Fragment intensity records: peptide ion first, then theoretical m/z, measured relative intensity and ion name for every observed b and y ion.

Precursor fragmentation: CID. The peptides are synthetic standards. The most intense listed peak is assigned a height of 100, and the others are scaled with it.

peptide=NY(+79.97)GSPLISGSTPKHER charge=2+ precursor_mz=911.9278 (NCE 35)
304.162 5 y2+
358.080 6 b2+
415.101 4 b3+
441.220 16 y3+
502.133 12 b4+
556.296 3 y10++
569.315 5 y4+
599.186 2 b5+
661.365 20 y12++
666.368 61 y5+
704.881 11 y13++
712.270 10 b6+
733.392 25 y14++
760.351 1 b14++
767.416 18 y6+
825.354 22 b7+
854.448 58 y7+
854.906 32 y15++
969.408 3 b9+
998.501 100 y9+
1056.440 5 b10+
1111.585 35 y10+
1157.487 5 b11+
1224.670 2 y11+
1321.722 35 y12+
1382.635 6 b13+
1465.776 2 y14+
1648.737 8 b15+

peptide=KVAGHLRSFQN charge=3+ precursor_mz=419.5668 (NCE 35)
133.061 8 y1+
247.148 2 b5++
303.690 2 b6++
381.740 4 b7++
408.188 100 y3+
493.288 2 b5+
498.791 8 b9++
515.265 4 y9++
562.820 53 b10++
564.799 13 y10++
651.321 2 y5+
764.405 2 y6+

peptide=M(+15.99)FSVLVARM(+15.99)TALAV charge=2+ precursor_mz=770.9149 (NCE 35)
302.207 2 y3+
584.796 3 b10++
594.296 2 b5+
620.315 29 b11++
621.328 8 y6+
676.857 84 b12++
693.364 2 b6+
712.375 100 b13++
848.466 3 y8+
920.502 1 b8+
947.534 2 y9+
1060.618 1 y10+
1067.538 1 b9+
1168.585 4 b10+
1239.622 9 b11+
1352.707 2 b12+

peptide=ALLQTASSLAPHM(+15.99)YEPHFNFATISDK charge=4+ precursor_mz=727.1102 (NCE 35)
298.213 12 b3+
426.271 9 b4+
527.319 9 b5+
598.356 12 b6+
618.282 18 y15+++
638.820 52 y11++
650.633 39 y16+++
669.348 3 b13++
670.996 3 b18+++
674.312 64 y17+++
685.388 6 b7+
712.007 21 y18+++
741.018 21 y19+++
770.028 82 y20+++
772.420 6 b8+
781.409 3 y7+
781.712 3 b21+++
793.707 88 y21+++
815.401 15 b15++
853.090 3 b23+++
858.390 30 y14++
863.927 52 b16++
870.076 100 y23+++
885.504 12 b9+
895.452 9 y8+
907.771 82 y24+++
926.920 6 y15++
956.541 9 b10+
975.446 27 y16++
1010.965 18 y17++
1042.520 3 y9+
1067.507 3 y18++
1111.023 3 y19++
1154.539 6 y20++
1190.653 3 b12+

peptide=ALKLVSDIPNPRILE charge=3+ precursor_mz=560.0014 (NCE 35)
314.195 2 y5++
419.743 100 y7++
420.763 9 b8++
476.285 3 y8++
525.376 3 b5+
526.311 7 b10++
577.314 3 y10++
627.382 11 y5+
652.888 1 b12++
683.390 1 y12++
709.430 7 b13++
727.435 8 b7+
741.425 4 y6+
747.438 1 y13++
765.972 24 b14++
838.478 15 y7+
840.519 35 b8+

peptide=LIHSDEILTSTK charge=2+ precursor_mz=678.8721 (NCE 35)
335.193 2 y3+
364.234 7 b3+
436.240 4 y4+
451.266 1 b4+
549.324 3 y5+
566.293 100 b5+
622.330 5 y11++
662.408 5 y6+
695.336 2 b6+
791.451 3 y7+
808.420 2 b7+
906.478 6 y8+
921.504 2 b8+
993.510 21 y9+
1022.552 2 b9+
1130.569 8 y10+

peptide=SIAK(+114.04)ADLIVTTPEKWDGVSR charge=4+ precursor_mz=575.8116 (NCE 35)
201.123 6 b2+
262.151 3 y2+
272.160 2 b3+
358.517 3 y9+++
360.177 1 y6++
361.219 2 y3+
392.200 2 y10+++
407.227 3 b7++
418.241 12 y4+
424.225 1 y7++
425.882 3 y11+++
458.905 9 y12+++
463.769 17 b8++
488.746 2 y8++
496.600 6 y13+++
513.303 14 b9++
514.298 13 b4+
533.268 5 y5+
534.295 3 y14+++
537.272 67 y9++
563.827 13 b10++
585.336 2 b5+
587.796 21 y10++
589.993 2 b15+++
596.316 7 y16+++
614.351 14 b11++
628.335 12 b16+++
638.320 60 y11++
647.342 3 b17+++
662.877 1 b12++
677.029 6 y17+++
680.365 6 b18+++
687.854 58 y12++
700.708 100 y18+++
709.376 3 b19+++
719.347 2 y6+
727.398 3 b13++
744.396 10 y13++
791.446 3 b14++
800.938 2 y14++
813.446 8 b7+
858.452 2 y15++
884.486 2 b15++
926.531 11 b8+
970.510 2 b17++
1025.599 2 b9+

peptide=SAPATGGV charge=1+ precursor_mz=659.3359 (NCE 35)
327.166 2 b4+
333.177 3 y4+
428.214 5 b5+
485.235 6 b6+
501.267 100 y6+
542.257 6 b7+

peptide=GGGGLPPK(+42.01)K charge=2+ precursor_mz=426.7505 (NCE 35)
147.113 2 y1+
229.093 2 b4+
342.177 69 b5+
369.729 2 y7++
398.240 2 y8++
414.271 2 y3+
439.230 1 b6+
511.324 100 y4+
624.408 2 y5+
706.388 5 b8+

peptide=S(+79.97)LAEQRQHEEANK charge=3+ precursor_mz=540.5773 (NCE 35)
281.090 2 b2+
332.193 6 y3+
352.127 7 b3+
364.172 5 y6++
383.168 10 b6++
447.197 28 b7++
461.235 10 y4+
481.169 3 b4+
506.252 10 y8++
515.727 10 b8++
570.281 25 y9++
580.248 4 b9++
590.278 12 y5+
634.803 100 y10++
644.770 10 b10++
670.321 96 y11++
680.288 5 b11++
726.863 3 y12++
727.337 5 y6+
737.310 15 b12++
765.329 1 b6+
893.388 1 b7+

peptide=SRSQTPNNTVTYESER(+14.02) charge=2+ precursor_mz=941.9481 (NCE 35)
318.177 2 y2+
331.172 4 b3+
405.209 32 y3+
459.231 12 b4+
493.736 1 b9++
499.743 3 y8++
534.252 8 y4+
543.270 4 b10++
560.279 21 b5+
593.794 2 b11++
657.331 2 b6+
662.312 7 y11++
675.326 4 b12++
697.315 15 y5+
712.836 4 y12++
739.847 2 b13++
771.374 13 b7+
776.866 11 y13++
798.363 31 y6+
820.382 2 y14++
847.884 1 b15++
885.417 13 b8+
897.431 18 y7+
898.432 21 y15++
986.465 6 b9+
998.479 16 y8+
1085.533 39 b10+
1112.522 12 y9+
1186.581 15 b11+
1226.565 7 y10+
1323.618 100 y11+
1349.644 17 b12+
1424.665 14 y12+
1478.687 66 b13+
1552.724 2 y13+
1565.719 5 b14+
1639.756 19 y14+
1694.762 59 b15+